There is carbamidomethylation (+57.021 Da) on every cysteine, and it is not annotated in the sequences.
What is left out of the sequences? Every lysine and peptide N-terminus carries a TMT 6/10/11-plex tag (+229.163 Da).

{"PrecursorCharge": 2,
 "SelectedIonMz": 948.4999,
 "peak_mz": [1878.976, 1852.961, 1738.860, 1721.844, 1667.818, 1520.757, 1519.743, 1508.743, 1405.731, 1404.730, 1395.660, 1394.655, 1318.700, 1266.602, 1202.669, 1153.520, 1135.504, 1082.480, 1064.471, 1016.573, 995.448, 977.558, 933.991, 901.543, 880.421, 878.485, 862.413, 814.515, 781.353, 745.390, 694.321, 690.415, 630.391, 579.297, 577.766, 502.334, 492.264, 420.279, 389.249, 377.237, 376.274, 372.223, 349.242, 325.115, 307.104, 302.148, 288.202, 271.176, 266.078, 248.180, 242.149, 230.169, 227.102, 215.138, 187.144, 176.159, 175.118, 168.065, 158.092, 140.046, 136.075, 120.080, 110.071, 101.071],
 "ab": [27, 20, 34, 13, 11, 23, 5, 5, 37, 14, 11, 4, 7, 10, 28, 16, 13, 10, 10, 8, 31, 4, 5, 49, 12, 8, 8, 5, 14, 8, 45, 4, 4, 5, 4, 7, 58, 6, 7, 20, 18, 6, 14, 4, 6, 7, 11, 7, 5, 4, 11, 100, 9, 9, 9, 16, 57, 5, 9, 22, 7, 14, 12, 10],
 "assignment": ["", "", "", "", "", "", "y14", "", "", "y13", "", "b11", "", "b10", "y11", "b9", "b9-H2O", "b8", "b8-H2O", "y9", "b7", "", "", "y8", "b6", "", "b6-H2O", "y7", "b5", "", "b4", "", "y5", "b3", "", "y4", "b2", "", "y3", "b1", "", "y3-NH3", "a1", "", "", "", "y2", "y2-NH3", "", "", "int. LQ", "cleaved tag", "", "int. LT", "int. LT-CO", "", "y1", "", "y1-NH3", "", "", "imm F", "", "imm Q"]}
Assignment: FDSDSVDSALQLTIR [0.99]
Modifications: only the fixed ones
Chemical formula: C79[13C]4H135N20[15N]O29
Calculated monoisotopic mass: 1894.9839 Da
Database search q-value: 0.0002
Taxon: Nematostella vectensis
Neutral mass: 1894.985 Da
Residues whose order the peaks leave open: none

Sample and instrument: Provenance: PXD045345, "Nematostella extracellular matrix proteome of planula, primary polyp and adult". Species: Nematostella vectensis. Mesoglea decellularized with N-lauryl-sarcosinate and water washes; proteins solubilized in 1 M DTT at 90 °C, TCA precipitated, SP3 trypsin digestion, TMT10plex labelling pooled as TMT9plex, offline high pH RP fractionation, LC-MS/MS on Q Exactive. Recorded for this sample: material: decellularized mesoglea (extracellular matrix). The digestion used trypsin. Recorded on Q Exactive.